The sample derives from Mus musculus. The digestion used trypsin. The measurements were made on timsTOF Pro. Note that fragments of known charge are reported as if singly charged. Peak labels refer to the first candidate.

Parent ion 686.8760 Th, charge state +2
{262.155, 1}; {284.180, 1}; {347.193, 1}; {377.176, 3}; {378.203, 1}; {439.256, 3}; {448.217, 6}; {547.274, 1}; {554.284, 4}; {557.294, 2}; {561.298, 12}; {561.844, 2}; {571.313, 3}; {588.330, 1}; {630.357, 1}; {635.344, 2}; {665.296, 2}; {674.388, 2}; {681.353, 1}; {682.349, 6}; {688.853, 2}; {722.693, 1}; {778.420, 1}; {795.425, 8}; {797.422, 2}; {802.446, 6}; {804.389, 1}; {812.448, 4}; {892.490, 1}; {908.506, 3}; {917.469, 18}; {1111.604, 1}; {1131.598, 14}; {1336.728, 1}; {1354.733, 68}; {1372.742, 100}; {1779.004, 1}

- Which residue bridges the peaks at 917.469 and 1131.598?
  Gap of 214.129 observed, consistent with residue mass 214.132 for lysine (K) with hydroxyisobutyrylation.

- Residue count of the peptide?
  A total of 11 residues.

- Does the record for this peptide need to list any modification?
  Modified: yes (hydroxyisobutyrylation on K3).

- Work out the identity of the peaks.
  262.16: y2, 377.18: y3, 448.22: y4, 561.30: y5, 674.39: y6, 802.45: y7, 917.47: y8, 1131.60: y9, 571.31: b4, 812.45: b6, 1111.60: b9, 557.29: y9-H2O^2+, 439.26: b3-NH3, 554.28: b4-NH3, 681.35: b5-H2O, 682.35: b5-NH3, 795.43: b6-NH3, 908.51: b7-NH3, 1372.74: precursor

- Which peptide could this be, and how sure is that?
  QIK[hydroxyisobutyryl]DQILADSR, 0.90